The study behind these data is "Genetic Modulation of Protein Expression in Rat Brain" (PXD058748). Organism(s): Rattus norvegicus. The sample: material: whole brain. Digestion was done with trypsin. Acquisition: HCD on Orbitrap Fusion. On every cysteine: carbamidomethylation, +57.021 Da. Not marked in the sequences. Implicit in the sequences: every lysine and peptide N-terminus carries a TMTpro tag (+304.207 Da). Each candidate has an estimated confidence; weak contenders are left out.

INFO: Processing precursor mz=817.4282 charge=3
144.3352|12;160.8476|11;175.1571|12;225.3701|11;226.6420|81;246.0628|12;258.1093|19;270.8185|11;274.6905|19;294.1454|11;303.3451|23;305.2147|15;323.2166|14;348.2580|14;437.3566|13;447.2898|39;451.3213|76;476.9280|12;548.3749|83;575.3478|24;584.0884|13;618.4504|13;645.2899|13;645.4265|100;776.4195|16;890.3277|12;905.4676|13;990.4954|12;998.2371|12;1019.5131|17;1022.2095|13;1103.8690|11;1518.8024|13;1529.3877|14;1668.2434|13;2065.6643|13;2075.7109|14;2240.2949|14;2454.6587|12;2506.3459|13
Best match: AAQSNENLSNSQQEPPK
Estimated probability: 90%
Molecular formula: C90[13C]14H170N26[15N]4O37; Precursor mass error: -2.7 ppm; Share of listed intensity explained: 52%; Backbone bonds with an ion: 8 of 16; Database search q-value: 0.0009; Protein match: YLP motif-containing protein 1 (Ylpm1, A0A0G2JYQ3); Protein's organism: Rattus norvegicus; Residues the ladder does not order: A1-A2, S4-N5, L8-E14
Peak labels:
| m/z | ion |
|---|---|
| 258.1093 | internal QE |
| 274.6905 | y2++ |
| 305.2147 | intact tag |
| 323.2166 | y3++ |
| 348.2580 | a1 |
| 447.2898 | b2 |
| 451.3213 | y1 |
| 548.3749 | y2 |
| 575.3478 | b3 |
| 645.4265 | y3 |
| 776.4195 | b5 |
| 905.4676 | b6 |
| 1019.5131 | b7 |